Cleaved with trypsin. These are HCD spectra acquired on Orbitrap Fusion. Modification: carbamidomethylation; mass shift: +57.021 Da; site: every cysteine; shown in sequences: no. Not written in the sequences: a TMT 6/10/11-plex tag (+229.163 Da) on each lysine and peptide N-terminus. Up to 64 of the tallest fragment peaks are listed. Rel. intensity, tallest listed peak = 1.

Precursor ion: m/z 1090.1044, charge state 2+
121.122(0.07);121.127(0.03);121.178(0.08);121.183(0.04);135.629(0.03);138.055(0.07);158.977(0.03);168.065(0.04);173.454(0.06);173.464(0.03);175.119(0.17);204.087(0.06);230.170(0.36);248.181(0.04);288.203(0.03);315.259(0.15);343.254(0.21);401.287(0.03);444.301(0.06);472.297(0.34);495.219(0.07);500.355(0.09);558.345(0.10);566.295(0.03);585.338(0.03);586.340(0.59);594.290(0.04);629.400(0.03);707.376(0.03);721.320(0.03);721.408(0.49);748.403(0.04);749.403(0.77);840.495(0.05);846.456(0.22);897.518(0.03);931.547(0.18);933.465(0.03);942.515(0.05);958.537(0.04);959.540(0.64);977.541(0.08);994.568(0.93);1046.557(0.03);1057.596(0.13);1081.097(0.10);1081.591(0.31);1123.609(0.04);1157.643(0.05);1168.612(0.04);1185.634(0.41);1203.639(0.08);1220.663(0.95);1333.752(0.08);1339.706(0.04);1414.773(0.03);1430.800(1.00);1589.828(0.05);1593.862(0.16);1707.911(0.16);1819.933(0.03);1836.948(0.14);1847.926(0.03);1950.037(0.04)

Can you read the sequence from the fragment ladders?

For precursor m/z 1090.1044 and charge 2+: neutral mass 2178.194 Da.

y ions, from the C-terminus, starting at water plus a proton (19.018):
y1 175.119: +156.101 = R
y2 288.203: +113.084 = L/I
y3 401.287: +113.084 = L/I
y4 500.355: +99.068 = V
y5 629.400: +129.045 = E
y7 840.495: +211.095 = possibly N + P (order not shown)
y8 897.518: +57.023 = G
y9 994.568: +97.050 = P
y10 1123.609: +129.041 = E
y11 1220.663: +97.054 = P
y12 1333.752: +113.089 = L/I
y13 1430.800: +97.048 = P
y14 1593.862: +163.062 = Y
y15 1707.911: +114.049 = N
y16 1836.948: +129.037 = E
What remains between the final y ion and the whole peptide (MH+)? 342.25 = L/I with the terminal +229.16

b ladder from the N-terminus, baseline proton = 1.007:
b1 343.254: +342.247 = L/I with the terminal +229.16
b2 472.297: +129.043 = E
b3 586.340: +114.043 = N
b4 749.403: +163.063 = Y
b5 846.456: +97.053 = P
b6 959.540: +113.084 = L/I
b8 1185.634: +226.094 = possibly E + P (order not shown)
b10 1339.706: +154.072 = possibly G + P (order not shown)

So far the sequence reads LENYPLPEPG[211.095]EVLLR, with masses in place of the unread parts. Each L may be isoleucine.

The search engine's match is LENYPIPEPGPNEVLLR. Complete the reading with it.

The gap of 211.095 is PN, calculated 211.096.
Its calculated mass is 2178.189 Da, and the precursor gives 2178.194.

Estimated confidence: 99%
Matched peaks:
175.119: y1
230.170: intact tag
288.203: y2
315.259: a1
343.254: b1
401.287: y3
444.301: a2
472.297: b2
495.219: internal-PGPNE
500.355: y4
558.345: a3
586.340: b3
594.290: internal-PGPNEV
629.400: y5
721.408: a4
749.403: b4
840.495: y7
846.456: b5
897.518: y8
931.547: a6
942.515: b6-NH3
959.540: b6
977.541: y9-NH3
994.568: y9
1081.097: prec-H2O++
1081.591: prec-NH3++
1123.609: y10
1157.643: a8
1168.612: b8-NH3
1185.634: b8
1203.639: y11-NH3
1220.663: y11
1333.752: y12
1339.706: b10
1430.800: y13
1593.862: y14
1707.911: y15
1819.933: y16-NH3
1836.948: y16